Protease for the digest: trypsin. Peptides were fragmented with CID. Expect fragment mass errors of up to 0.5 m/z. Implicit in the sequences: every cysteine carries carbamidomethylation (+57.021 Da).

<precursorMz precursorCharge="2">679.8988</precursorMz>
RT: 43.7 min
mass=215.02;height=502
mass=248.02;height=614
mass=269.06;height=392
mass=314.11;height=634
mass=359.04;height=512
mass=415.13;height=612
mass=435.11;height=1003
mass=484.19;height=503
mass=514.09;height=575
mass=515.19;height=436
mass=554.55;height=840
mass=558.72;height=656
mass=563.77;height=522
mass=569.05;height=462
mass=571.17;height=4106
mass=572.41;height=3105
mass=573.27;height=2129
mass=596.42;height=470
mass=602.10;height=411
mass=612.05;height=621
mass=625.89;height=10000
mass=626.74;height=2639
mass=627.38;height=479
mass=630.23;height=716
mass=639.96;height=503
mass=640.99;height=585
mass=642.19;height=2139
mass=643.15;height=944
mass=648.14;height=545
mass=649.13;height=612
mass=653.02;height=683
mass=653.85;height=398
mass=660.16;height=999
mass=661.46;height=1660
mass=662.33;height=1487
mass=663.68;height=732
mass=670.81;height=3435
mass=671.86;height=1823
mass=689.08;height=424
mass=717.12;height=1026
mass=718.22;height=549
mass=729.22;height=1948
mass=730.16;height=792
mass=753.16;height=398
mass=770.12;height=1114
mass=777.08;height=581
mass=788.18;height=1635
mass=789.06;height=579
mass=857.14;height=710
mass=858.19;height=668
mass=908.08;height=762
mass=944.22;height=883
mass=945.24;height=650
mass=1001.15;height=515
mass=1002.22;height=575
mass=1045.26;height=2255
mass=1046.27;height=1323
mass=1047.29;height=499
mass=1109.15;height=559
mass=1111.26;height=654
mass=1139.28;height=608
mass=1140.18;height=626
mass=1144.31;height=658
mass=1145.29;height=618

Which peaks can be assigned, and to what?
248.02 is y2+ +TK; 571.17 is y5+ +PLL; 642.19 is y6+ +A; 729.22 is y7+ +S; 944.22 is y9+ +SQ; 1045.26 is y10+ +T; 215.02 is b2+ +TL; 314.11 is b3+ +V; 415.13 is b4+ +T; 630.23 is b6+ +SQ; 717.12 is b7+ +S; 788.18 is b8+ +A; 484.19 is b5-H2O+; 612.05 is b6-H2O+; 770.12 is b8-H2O+; 602.10 is a6+; 670.81 is parent-H2O++; 643.15 is y6+ isotope; 718.22 is b7+ isotope; 730.16 is y7+ isotope; 789.06 is b8+ isotope; 945.24 is y9+ isotope; 1046.27 is y10+ isotope

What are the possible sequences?
TLVTSQSAPLLTK
Confidence: near certain, 99%

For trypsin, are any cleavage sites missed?
Zero missed sites.

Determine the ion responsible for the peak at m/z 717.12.
The ion observed at m/z 717.12 is b7+. It represents the first 7 residues (TLVTSQS), charge 1+.

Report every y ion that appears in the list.
y2, y5, y6, y7, y9 and y10.